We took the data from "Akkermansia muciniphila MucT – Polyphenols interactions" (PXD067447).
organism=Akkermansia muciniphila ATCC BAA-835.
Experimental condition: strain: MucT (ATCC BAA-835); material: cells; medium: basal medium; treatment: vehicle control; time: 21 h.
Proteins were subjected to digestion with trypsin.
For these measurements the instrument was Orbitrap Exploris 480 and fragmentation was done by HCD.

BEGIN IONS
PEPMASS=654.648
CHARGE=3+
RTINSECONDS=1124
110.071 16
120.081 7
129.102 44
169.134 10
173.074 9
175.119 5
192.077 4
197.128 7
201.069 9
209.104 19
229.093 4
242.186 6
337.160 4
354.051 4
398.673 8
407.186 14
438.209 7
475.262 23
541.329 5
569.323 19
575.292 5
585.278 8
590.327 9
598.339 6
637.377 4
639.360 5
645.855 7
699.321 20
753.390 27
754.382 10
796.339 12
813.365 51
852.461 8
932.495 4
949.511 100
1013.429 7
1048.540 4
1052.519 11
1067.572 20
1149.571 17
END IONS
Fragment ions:
175.119 y1 +R
590.327 y5
753.390 y6 +Y
852.461 y7 +V
949.511 y8 +P
475.262 y8 2+
1052.519 y9 +C
1149.571 y10 +P
575.292 y10 2+
209.104 b2 +AH
337.160 b4 +GA
438.209 b5 +T
585.278 b6 +F
699.321 b7 +N
813.365 b8 +N
407.186 b8 2+
1013.429 b10 +PC
932.495 y8-NH3
796.339 b8-NH3
398.673 b8-NH3 2+
169.134 internal-PV-CO
173.074 internal-PC-CO
197.128 internal-PV
201.069 internal-PC
229.093 internal-NN
110.071 imm H
120.081 imm F
Candidates:
* AHGATFNNPCPVYDAKTR, probability 0.99
PTMs: none; Chemical formula: C85H128N26O26S; Organism: Akkermansia muciniphila; Measured neutral mass: 1960.922 Da